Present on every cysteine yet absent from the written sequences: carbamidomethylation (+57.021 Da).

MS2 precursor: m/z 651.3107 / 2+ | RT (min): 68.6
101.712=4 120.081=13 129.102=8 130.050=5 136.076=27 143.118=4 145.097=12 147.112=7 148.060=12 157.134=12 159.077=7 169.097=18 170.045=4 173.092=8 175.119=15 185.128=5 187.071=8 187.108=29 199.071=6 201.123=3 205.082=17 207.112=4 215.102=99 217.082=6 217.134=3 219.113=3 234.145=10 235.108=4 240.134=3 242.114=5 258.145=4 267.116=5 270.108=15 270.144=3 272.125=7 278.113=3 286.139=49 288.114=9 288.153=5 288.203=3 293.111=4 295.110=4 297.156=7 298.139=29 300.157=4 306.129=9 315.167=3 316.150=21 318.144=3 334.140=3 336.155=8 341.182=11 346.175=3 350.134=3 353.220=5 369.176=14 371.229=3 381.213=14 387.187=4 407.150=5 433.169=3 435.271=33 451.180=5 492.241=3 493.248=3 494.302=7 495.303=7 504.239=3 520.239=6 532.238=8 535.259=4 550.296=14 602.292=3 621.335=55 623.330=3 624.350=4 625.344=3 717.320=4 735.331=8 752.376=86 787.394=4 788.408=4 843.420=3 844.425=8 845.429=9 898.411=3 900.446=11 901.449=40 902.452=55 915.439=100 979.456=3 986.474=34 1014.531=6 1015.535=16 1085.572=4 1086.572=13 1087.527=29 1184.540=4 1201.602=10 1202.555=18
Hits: {"VDTAYMADFIR": "99%"}
Chemical formula: C58H88N14O18S; Calculated monoisotopic mass: 1300.6122 Da; Precursor mass error: -4.1 ppm; Share of listed intensity explained: 58%; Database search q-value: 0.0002; Protein match: Peptidyl-prolyl cis-trans isomerase (PBR_0550, D8DZT5); Residues: 68-78
Fragment annotation: immonium F (120.081); immonium Y (136.076); int. TA-CO (145.097); int. AD-CO (159.077); int. TA (173.092); y1 (175.119); int. AD (187.071); a2 (187.108); int. DT-H2O (199.071); int. AY-CO (207.112); b2 (215.102); int. DT (217.082); int. AY (235.108); int. YM-CO (267.116); a3 (288.153); y2 (288.203); int. YM (295.110); b3-H2O (298.139); b3 (316.150); int. TAY-H2O (318.144); int. ADF (334.140); int. TAY (336.155); b4-H2O (369.176); b4 (387.187); y3 (435.271); int. DTAY (451.180); b5-H2O (532.238); y9-H2O++ (535.259); y4 (550.296); y5 (621.335); y6 (752.376); y7-NH3 (898.411); y7 (915.439); y8 (986.474); y9 (1087.527); y10-H2O (1184.540); y10 (1202.555)
Likely also present: VDALGGYELFSK/2 at m/z 649.83, with y1 (147.112); y2 (234.145); b3 (286.139); y3 (381.213); y7 (843.420); y8 (900.446)

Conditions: Sample organism: Segatella baroniae B14. Recorded for this sample: strain: B14; material: cells; medium: M2-B. The proteins had been digested by trypsin. Acquired on Q Exactive HF with HCD.